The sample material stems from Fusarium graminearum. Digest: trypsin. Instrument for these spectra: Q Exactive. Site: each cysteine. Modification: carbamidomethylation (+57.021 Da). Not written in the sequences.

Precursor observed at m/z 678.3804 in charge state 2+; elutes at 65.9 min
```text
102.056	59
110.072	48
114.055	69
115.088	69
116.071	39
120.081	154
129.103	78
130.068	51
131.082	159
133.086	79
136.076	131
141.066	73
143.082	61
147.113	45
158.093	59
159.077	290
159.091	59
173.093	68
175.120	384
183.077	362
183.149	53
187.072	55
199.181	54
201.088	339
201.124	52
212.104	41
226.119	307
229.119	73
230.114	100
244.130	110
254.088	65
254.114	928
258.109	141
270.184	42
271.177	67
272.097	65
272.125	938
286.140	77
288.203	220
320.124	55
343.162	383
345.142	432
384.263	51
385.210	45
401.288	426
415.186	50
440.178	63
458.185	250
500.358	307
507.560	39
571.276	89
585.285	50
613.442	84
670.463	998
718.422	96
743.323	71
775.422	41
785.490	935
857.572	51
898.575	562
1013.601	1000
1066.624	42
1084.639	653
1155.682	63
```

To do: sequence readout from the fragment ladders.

With a charge of 2+, the precursor at m/z 678.3804 amounts to 1354.746 Da as a neutral molecule.

The y ladder begins at 19.018 (water plus a proton) and is read from the C-terminus:
y1 175.120: +156.102 = R
y2 288.203: +113.083 = L/I
y3 401.288: +113.085 = L/I
y4 500.358: +99.070 = V
y5 613.442: +113.084 = L/I
y6 670.463: +57.021 = G
y7 785.490: +115.027 = D
y8 898.575: +113.085 = L/I
y9 1013.601: +115.026 = D
y10 1084.639: +71.038 = A
y11 1155.682: +71.043 = A
Delta (MH+ - last y): 200.07 = a gap, perhaps A + E

b series | from N-terminus | start H+ (1.007):
b1 114.055: +113.048 = A with the terminal +42.01
b2 201.088: +87.033 = S
b3 272.125: +71.037 = A
b4 343.162: +71.037 = A
b5 458.185: +115.023 = D
b6 571.276: +113.091 = L/I
b8 743.323: +172.047 = a gap, perhaps D + G

The peptide that matches is (+42.01)-ASAADLDGLVLLR, with a calculated mass of 1354.746 Da. Note that the steps do not separate L from I.

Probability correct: 99%
Peak labels:
- b1, 114.055
- int(AA-CO), 115.088
- int(SA-CO), 131.082
- int(SA-H2O), 141.066
- int(AA), 143.082
- y1-NH3, 158.093
- int(SA), 159.077
- a2, 173.093
- y1, 175.120
- b2-H2O, 183.077
- int(AD), 187.072
- b2, 201.088
- int(DL-CO), 201.124
- int(SAA-H2O), 212.104
- int(DL), 229.119
- int(SAA), 230.114
- a3, 244.130
- b3-H2O, 254.114
- int(AAD), 258.109
- int(GLV), 270.184
- y2-NH3, 271.177
- b3, 272.125
- int(LDG), 286.140
- y2, 288.203
- b4, 343.162
- int(SAAD), 345.142
- y3-NH3, 384.263
- int(DGLV), 385.210
- y3, 401.288
- int(ADLD), 415.186
- b5-H2O, 440.178
- b5, 458.185
- y4, 500.358
- b6, 571.276
- y5, 613.442
- y6, 670.463
- b8, 743.323
- y7, 785.490
- y8, 898.575
- y9, 1013.601
- y10-H2O, 1066.624
- y10, 1084.639
- y11, 1155.682